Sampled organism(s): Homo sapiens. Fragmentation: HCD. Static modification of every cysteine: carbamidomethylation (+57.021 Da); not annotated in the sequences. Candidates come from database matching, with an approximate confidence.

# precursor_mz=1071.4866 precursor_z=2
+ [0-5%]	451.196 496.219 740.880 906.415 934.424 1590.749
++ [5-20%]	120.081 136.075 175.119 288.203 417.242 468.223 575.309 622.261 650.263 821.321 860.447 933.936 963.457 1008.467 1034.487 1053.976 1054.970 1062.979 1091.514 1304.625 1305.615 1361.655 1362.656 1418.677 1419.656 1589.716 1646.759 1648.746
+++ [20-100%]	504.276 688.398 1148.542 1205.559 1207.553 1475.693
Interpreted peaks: y1 +R (175.119); y2 +I (288.203); y3 +E (417.242); y4 +S (504.276); y5 +A (575.309); y6 +L (688.398); y8 +GD (860.447); y10 +AC (1091.514); y11 +G (1148.542); y12 +G (1205.559); y13 +V (1304.625); y14 +G (1361.655); y15 +G (1418.677); y16 +G (1475.693); y18 +NG (1646.759); y20 2+ +YG (933.936); b5 (496.219); b7-NH3 (650.263); b10-NH3 (821.321); a5 (468.223); precursor-NH3 2+ (1062.979); F immonium (120.081); Y immonium (136.075); y14 13C (1362.656)
Best hit: AFGYGNGGGGVGGACGDLASEIR, 0.40; alternatively AFGYGNGGGVGGGACGDLASEIR, 0.35